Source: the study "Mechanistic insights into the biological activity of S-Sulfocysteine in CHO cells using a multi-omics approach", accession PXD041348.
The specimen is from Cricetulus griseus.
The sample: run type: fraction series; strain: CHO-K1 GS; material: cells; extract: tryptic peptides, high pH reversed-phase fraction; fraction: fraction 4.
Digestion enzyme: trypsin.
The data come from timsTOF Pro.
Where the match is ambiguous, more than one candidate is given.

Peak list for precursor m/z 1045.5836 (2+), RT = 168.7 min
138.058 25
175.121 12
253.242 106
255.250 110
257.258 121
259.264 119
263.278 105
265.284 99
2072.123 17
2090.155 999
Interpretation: [TMTpro]-VGELLQQISAFDNVPR
Match probability: 0.60
Other possibilities: other (0.40)
Fragment ions: {"2090.155": "precursor", "175.121": "y1"}